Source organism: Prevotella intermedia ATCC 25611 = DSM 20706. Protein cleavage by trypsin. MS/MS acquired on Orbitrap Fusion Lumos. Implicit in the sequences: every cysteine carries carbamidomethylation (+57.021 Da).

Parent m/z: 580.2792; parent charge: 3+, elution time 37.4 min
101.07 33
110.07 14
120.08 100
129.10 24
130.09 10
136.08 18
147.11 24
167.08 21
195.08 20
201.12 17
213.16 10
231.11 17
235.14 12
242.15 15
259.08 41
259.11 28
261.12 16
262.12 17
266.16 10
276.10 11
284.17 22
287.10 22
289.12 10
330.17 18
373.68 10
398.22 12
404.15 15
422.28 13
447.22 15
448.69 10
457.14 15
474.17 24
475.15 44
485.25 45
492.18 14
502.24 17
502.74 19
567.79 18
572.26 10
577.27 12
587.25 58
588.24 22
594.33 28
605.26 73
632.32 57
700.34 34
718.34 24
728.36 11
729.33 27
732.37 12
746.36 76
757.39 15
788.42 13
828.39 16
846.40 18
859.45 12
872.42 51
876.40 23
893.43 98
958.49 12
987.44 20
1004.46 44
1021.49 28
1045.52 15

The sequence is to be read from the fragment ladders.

The precursor at m/z 580.2792 with charge 3+ has a neutral mass of 1737.816 Da.

y series, C-terminal residue first, counted from water plus a proton (19.018):
y1 147.11: +128.09 = K
y2 284.17: +137.06 = H
y3 398.22: +114.05 = N
y4 485.25: +87.03 = S
y5 632.32: +147.07 = F
y6 746.36: +114.04 = N
y7 893.43: +147.07 = F
y8 1021.49: +128.06 = Q
From the final y ion to the full peptide (MH+): 717.33 = a gap, not read here

b series from the N-terminal end, starting value H+ (1.007):
b2 276.10: +275.09 = a gap that fits M(+15.99) + Q (order open)
b4 492.18: +216.08 = a gap that fits D + T, or E + S (order open)
b5 605.26: +113.08 = L/I
b6 718.34: +113.08 = L/I
b7 846.40: +128.06 = Q

Result: <275.09><216.08>LLQFNFSNHK, incomplete where a mass is shown. Leu and Ile weigh the same, so both are written L.

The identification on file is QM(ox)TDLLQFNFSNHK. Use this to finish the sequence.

QM(ox) accounts for the 275.09 gap (calc. 275.094).
TD accounts for the 216.08 gap (calc. 216.075).
Peptide mass: 1737.814 Da (calculated).

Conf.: 99%
Peaks accounted for: a1 at 101.07, imm(H) at 110.07, imm(F) at 120.08, y1-H2O at 129.10, y1-NH3 at 130.09, y1 at 147.11, internal LQ at 242.15, b2-NH3 at 259.08, internal FN at 262.12, y2-H2O at 266.16, b2 at 276.10, y2 at 284.17, internal TDL at 330.17, y6++ at 373.68, y3 at 398.22, y7++ at 447.22, b4-H2O at 474.17, b4-NH3 at 475.15, y4 at 485.25, b4 at 492.18, y8-H2O++ at 502.24, y8-NH3++ at 502.74, y9++ at 567.79, a5 at 577.27, b5-H2O at 587.25, b5 at 605.26, y5 at 632.32, b6-H2O at 700.34, b6 at 718.34, y6-NH3 at 729.33, y12++ at 732.37, y6 at 746.36, b7-H2O at 828.39, b7 at 846.40, y7-NH3 at 876.40, y7 at 893.43, y8-NH3 at 1004.46, y8 at 1021.49